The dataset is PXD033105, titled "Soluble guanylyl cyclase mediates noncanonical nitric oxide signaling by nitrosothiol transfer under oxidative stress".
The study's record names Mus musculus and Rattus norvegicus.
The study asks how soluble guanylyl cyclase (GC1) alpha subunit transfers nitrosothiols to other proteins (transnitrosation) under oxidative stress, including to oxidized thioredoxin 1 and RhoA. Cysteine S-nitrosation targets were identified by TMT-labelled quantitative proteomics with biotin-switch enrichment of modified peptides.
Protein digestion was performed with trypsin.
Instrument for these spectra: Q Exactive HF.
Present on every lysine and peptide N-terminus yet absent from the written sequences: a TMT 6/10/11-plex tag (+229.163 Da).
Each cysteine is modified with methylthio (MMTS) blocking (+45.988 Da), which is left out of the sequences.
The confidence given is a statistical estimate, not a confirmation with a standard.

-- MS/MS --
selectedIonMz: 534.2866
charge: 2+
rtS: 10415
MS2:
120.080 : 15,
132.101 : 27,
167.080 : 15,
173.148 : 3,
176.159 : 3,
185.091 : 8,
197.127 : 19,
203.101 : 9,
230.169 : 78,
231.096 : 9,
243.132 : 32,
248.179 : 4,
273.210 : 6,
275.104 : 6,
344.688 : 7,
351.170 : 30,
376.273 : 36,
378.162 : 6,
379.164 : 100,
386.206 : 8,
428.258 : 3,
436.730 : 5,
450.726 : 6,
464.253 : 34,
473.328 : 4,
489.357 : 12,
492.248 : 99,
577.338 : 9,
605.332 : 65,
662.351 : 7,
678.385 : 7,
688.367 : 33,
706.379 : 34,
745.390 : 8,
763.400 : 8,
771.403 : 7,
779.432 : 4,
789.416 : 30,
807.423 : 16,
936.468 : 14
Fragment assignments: 132.101 y1 +L; 379.164 b1 +C; 492.248 b2 +L; 605.332 b3 +L; 706.379 b4 +T; 807.423 b5 +T; 936.468 b6 +E; 243.132 y2-H2O; 688.367 b4-H2O; 789.416 b5-H2O; 351.170 a1; 464.253 a2; 577.338 a3; 678.385 a4; 779.432 a5; 185.091 internal TT-H2O; 203.101 internal TT; 231.096 internal TE; 230.169 whole tag
Rank 1: CLLTTEL
Confidence: 0.99
Runners-up: none
PTMs: only the fixed ones
Chemical formula: C43[13C]4H83N8[15N]O14S2
Calculated monoisotopic mass: 1066.5605 Da
Precursor error: -1.8 ppm
Bonds covered: 6 of 6
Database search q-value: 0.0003
Stretches of unproven order: none